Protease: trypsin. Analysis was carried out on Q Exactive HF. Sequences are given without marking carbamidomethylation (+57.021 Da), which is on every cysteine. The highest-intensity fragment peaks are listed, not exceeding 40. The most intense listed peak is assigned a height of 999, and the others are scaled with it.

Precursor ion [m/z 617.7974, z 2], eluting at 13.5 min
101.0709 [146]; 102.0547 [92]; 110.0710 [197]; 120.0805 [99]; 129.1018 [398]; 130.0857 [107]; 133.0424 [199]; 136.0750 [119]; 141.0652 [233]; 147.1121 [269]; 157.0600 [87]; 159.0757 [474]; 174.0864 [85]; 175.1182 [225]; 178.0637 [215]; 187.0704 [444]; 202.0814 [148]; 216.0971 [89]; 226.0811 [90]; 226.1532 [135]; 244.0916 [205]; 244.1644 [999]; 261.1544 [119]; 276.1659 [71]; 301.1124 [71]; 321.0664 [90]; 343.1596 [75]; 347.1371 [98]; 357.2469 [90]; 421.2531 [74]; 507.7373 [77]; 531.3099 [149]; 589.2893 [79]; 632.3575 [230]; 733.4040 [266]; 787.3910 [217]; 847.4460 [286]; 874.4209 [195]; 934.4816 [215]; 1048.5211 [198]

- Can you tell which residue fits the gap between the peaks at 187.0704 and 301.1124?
  They sit 114.0420 apart, and that matches asparagine (N) (residue mass 114.0429).

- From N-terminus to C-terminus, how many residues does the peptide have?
  12 residues.

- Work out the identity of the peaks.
  y1 +K (147.11), y2 +P (244.16), y3 +L (357.25), y5 +SS (531.31), y6 +T (632.36), y7 +T (733.40), y8 +N (847.45), y9 +S (934.48), y10 +N (1048.52), y11 2+ +E (589.29), b2 +GE (187.07), b3 +N (301.11), y1-H2O (129.10), y1-NH3 (130.09), y2-H2O (226.15), a2 (159.08), int. NS-CO (174.09), int. NS (202.08), int. NT (216.10), int. EN-H2O (226.08), int. EN (244.09), imm E (102.05)

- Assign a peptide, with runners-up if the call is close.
  GENSNTTSSLPK (confidence 99%)

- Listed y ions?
  y1, y2, y3, y5, y6, y7, y8, y9, y10 and y11.